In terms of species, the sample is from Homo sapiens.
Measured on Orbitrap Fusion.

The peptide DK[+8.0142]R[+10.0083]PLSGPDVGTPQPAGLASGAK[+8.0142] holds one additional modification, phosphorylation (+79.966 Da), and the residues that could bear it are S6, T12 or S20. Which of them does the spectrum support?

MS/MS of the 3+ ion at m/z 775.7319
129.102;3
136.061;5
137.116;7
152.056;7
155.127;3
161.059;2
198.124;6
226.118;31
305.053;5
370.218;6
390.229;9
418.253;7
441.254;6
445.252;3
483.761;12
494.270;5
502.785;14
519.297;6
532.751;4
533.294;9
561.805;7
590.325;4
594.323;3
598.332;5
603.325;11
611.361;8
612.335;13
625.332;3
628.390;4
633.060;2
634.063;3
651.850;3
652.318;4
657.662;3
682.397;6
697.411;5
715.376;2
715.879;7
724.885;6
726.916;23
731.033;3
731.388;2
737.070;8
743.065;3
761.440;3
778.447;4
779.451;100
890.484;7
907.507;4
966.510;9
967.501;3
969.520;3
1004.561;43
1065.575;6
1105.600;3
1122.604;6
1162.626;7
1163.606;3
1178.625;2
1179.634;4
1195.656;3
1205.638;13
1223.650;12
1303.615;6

Placement on S6 fits b9++ at 532.751 and y13 at 1162.626; placement on T12 does not. For y11++ at 502.785, y9 at 779.451 and y11 at 1004.561, S6 gives a match and placement on S20 gives none. The modification is placed on S6, which gives DK[+8.0142]R[+10.0083]PLS[+79.9663]GPDVGTPQPAGLASGAK[+8.0142].

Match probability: 99%
What each peak is: 137.116 [y1-H2O] | 155.127 [y1] | 198.124 [internal PQ-CO] | 226.118 [internal PQ] | 370.218 [y4] | 390.229 [y9++] | 418.253 [b3] | 441.254 [y5] | 445.252 [y10-H2O++] | 483.761 [b9-H3PO4++] | 494.270 [y11-NH3++] | 502.785 [y11++] | 532.751 [b9++] | 533.294 [b10-H3PO4++] | 561.805 [b11-H3PO4++] | 611.361 [y7] | 628.390 [b5] | 652.318 [b12-H2O++] | 682.397 [y8] | 697.411 [b6-H3PO4] | 724.885 [b14-H3PO4++] | 761.440 [y9-H2O] | 779.451 [y9] | 890.484 [y10-NH3] | 907.507 [y10] | 966.510 [b9-H3PO4] | 967.501 [b9-H3PO4 isotope] | 1004.561 [y11] | 1065.575 [b10-H3PO4] | 1105.600 [y12] | 1122.604 [b11-H3PO4] | 1162.626 [y13] | 1223.650 [b12-H3PO4] | 1303.615 [b12-H2O]